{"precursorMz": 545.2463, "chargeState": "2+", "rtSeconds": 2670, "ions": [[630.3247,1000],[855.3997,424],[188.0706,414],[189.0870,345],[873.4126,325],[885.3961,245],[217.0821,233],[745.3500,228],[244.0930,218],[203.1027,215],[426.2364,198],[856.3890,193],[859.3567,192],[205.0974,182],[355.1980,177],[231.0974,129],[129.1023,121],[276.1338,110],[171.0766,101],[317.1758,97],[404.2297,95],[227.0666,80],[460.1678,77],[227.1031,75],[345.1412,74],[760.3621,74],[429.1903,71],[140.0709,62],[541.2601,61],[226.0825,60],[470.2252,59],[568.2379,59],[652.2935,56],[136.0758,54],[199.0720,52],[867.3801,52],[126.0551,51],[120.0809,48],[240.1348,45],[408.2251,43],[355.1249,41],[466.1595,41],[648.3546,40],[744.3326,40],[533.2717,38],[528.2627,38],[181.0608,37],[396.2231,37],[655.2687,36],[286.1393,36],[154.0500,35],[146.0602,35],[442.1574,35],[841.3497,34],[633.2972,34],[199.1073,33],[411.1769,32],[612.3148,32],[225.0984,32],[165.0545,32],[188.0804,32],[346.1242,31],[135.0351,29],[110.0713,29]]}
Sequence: SEQDPEKAW - 0.99
Chemical formula: C47H68N12O18; Calculated monoisotopic mass: 1088.4775 Da; Explained intensity: 62%; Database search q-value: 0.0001; Measured neutral mass: 1088.478 Da; Residues whose order the peaks leave open: S1-E2
Identified fragments: 630.3247 -> y5 | 855.3997 -> y7-H2O | 189.0870 -> a2 | 873.4126 -> y7 | 885.3961 -> b8 | 217.0821 -> b2 | 745.3500 -> y6 | 244.0930 -> int. QD | 426.2364 -> int. PEKA | 856.3890 -> y7-NH3 | 205.0974 -> y1 | 355.1980 -> int. PEK | 276.1338 -> y2 | 404.2297 -> y3 | 460.1678 -> b4 | 227.1031 -> int. PE | 345.1412 -> b3 | 470.2252 -> int. DPEK | 199.0720 -> b2-H2O | 867.3801 -> b8-H2O | 533.2717 -> y4 | 442.1574 -> b4-H2O | 199.1073 -> int. PE-CO | 612.3148 -> y5-H2O
Likely interfering peptide: TEDSEVHSW/2 at m/z 545.23, with 231.0974 -> b2 | 346.1242 -> b3 | 429.1903 -> y3 | 744.3326 -> y6 | 859.3567 -> y7

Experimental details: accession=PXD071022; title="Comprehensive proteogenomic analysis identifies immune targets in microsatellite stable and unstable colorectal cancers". The material is from Homo sapiens. Sample conditions: material: primary tumor tissue (sigmoid colon); clinical group: colon adenocarcinoma; extract: HLA class I peptides (W6/32 immunoprecipitation). Protease: none. Instrument = Orbitrap Ascend.